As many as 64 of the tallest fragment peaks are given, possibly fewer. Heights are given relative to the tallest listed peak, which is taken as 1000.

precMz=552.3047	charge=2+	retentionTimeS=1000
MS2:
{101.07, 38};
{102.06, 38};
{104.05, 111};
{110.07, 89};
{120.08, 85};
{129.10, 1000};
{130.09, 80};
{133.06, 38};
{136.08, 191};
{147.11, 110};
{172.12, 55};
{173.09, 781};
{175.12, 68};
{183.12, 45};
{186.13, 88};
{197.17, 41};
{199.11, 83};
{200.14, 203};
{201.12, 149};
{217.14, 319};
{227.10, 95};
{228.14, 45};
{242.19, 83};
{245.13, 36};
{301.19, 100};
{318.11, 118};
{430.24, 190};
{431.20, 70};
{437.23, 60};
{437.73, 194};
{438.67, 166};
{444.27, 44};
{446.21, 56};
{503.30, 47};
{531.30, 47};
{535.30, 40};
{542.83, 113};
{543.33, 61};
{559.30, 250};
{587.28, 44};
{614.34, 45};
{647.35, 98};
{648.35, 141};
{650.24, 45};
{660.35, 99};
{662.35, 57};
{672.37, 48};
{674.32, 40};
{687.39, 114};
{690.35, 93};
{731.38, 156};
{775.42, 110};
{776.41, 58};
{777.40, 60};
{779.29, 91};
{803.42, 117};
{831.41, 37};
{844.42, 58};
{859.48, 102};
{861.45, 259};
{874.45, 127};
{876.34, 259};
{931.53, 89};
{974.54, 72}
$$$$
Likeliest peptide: MIKADMIKPG
Conf.: 0.99
Also possible: -
Share of listed intensity explained: 38%
Cleavages seen: 7 of 9
Precursor neutral mass: 1102.595 Da
Matched peaks: y2 = 173.09, a2 = 217.14, b5 = 559.30, y8²⁺ = 430.24, y7 = 731.38, ADM internal = 318.11, b7 = 803.42, imm M = 104.05, a7 = 775.42, y8 = 859.48, y3 = 301.19, y6 = 660.35, b6 = 690.35, b8 = 931.53, ADMI internal = 431.20, a6 = 662.35, KADM internal = 446.21, a5 = 531.30, b4 = 444.27, b2 = 245.13

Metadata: Sample origin: Desulfofundulus sp. TPOSR. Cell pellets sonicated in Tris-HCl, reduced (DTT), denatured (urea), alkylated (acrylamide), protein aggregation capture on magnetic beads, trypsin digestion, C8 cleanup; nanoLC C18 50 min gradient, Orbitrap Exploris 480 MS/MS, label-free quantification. Experimental condition: strain: TPOSR (DSM 110707); genome: GCF_011393055.1; material: cells; treatment: methanol (20 mM) as electron donor; time: mid-exponential phase. Digestion: trypsin. Acquired on Orbitrap Exploris 480 with HCD.